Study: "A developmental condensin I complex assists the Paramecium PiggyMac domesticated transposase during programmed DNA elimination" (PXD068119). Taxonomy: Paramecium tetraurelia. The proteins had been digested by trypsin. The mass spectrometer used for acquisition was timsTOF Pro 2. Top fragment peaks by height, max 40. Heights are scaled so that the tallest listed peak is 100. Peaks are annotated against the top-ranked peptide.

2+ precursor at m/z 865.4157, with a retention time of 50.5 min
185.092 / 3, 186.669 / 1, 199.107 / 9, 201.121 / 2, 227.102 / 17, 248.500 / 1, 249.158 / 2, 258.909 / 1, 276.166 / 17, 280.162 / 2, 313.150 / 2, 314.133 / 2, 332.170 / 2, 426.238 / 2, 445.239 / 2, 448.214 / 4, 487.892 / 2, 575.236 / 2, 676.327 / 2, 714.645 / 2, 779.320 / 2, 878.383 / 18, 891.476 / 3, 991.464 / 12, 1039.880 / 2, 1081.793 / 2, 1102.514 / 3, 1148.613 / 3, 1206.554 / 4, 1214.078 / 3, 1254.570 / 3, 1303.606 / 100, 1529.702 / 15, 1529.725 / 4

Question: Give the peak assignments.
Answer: 276.166 = y2; 448.214 = y4; 676.327 = y6; 878.383 = y8; 991.464 = y9; 1206.554 = y11; 1303.606 = y12; 1529.702 = y14; 201.121 = b2; 280.162 = b3-18; 185.092 = internal SP; 199.107 = internal PE-28; 227.102 = internal PE; 313.150 = internal PSQ; 314.133 = internal SPE

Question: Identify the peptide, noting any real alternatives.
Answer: ISPEPSQLSDLDGDTR, probability 99%

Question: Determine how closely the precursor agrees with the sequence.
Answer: The deviation from the calculated m/z of 865.4156 is +0.1 ppm.